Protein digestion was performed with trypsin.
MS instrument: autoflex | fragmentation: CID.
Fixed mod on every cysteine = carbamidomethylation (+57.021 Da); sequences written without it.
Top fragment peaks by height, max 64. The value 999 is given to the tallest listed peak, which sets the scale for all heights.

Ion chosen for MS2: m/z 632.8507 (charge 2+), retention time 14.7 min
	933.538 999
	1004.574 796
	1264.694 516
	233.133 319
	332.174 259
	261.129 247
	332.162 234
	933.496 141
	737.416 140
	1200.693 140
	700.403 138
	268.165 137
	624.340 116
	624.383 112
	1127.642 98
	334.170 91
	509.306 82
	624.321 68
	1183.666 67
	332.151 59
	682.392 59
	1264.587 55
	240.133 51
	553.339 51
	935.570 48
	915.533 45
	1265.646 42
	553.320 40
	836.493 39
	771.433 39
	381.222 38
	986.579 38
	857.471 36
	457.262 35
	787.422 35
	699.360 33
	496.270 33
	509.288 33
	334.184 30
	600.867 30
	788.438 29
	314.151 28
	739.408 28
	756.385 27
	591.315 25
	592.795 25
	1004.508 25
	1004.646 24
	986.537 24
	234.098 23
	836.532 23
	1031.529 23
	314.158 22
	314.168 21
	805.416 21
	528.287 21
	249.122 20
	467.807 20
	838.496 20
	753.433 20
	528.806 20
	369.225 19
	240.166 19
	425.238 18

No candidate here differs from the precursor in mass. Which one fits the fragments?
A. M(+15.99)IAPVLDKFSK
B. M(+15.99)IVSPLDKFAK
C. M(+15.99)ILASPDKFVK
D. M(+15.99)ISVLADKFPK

Answer: A

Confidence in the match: 0.99
Matched peaks:
933.538 y8+
1004.574 y9+
1264.694 precursor+
233.133 a2+
261.129 b2+
332.162 b3+
737.416 y6+
700.403 internal PVLDKF
268.165 b3-CH4SO+
624.340 y5+
509.306 y4+
915.533 y8-H2O+
836.493 y7+
986.579 y9-H2O+
314.151 b3-H2O+
756.385 b7+
528.287 b5+
425.238 internal PVLD